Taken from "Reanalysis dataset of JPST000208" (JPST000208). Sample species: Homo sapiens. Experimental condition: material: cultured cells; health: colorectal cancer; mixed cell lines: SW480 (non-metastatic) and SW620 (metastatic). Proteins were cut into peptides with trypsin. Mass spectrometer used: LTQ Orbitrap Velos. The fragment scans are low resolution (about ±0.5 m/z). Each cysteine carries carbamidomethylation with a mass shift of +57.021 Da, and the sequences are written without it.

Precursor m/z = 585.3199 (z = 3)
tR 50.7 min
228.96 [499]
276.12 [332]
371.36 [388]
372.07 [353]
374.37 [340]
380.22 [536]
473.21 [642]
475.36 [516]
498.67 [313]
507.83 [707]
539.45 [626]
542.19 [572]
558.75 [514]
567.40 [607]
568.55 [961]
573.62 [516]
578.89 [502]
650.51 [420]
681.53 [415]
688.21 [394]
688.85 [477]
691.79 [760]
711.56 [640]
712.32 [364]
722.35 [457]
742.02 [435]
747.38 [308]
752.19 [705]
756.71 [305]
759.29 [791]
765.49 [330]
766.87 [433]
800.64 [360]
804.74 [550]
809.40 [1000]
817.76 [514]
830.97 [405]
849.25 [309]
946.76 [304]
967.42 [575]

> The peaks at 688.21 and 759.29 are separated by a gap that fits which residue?
The peaks are 71.08 apart, matching alanine (A) with residue mass 71.04.

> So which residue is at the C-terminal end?
K (lysine).

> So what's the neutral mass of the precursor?
With 1.00728 as the proton mass, (m/z − 1.00728) × 3 = 1752.938 Da.

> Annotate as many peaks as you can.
[(688.21, "y6"), (759.29, "y7 +A"), (380.22, "y7++"), (473.21, "y8++ +W"), (371.36, "b3 +TLR"), (809.40, "b7"), (498.67, "b8++ +W"), (804.74, "b14++")]

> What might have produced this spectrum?
TLRYFAGWADKIQGK
Reliability: 99%

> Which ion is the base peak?
m/z 809.40: b7, the first 7 residues (TLRYFAG), charge 1+.

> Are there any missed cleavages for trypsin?
After R3 and K11; 2 in total.

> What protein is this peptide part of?
Retinaldehyde dehydrogenase 3 (ALDH1A3, P47895), residues 140 to 154.